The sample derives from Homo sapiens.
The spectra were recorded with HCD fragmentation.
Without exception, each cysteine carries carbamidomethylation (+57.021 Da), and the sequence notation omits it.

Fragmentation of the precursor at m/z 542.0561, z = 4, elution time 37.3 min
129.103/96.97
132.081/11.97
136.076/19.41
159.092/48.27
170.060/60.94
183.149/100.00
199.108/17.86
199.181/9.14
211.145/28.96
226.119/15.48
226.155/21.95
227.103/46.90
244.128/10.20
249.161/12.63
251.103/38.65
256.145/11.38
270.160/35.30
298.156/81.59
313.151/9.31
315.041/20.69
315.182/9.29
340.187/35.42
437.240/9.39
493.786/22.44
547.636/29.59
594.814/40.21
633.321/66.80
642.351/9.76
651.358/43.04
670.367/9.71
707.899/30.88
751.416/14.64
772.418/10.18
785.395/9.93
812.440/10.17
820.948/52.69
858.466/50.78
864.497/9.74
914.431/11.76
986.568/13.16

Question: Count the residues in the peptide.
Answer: Number of residues: 19.

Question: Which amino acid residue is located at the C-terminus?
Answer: Lysine (K).

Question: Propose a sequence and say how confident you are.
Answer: WKPLPELLSDKPKPSSNTK, probability 99%

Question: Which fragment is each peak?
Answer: 129.10 -> y1-H2O, 159.09 -> imm(W), 183.15 -> internal PL-CO, 199.11 -> internal PE-CO, 211.15 -> internal PL, 226.16 -> internal KP, 227.10 -> internal PE, 244.13 -> internal DK, 298.16 -> b2-NH3, 315.18 -> b2, 340.19 -> internal LPE, 437.24 -> internal PLPE, 493.79 -> y9^2, 547.64 -> y15^3, 594.81 -> y11^2, 633.32 -> y6, 642.35 -> y12-H2O^2, 651.36 -> y12^2, 707.90 -> y13^2, 751.42 -> b6, 772.42 -> y14^2, 812.44 -> y15-NH3^2, 820.95 -> y15^2, 858.47 -> y8, 864.50 -> b7, 986.57 -> y9

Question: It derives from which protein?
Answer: Coiled-coil domain-containing protein 117 (CCDC117, Q8IWD4), residues 211 to 229.

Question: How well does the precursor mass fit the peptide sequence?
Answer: The theoretical value, m/z 542.0546, yields a relative error of +2.8 ppm.

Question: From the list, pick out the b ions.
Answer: b2, b6 and b7.

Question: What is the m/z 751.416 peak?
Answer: The annotation at m/z 751.416 is b6, which stands for the first 6 residues (WKPLPE), charge 1+.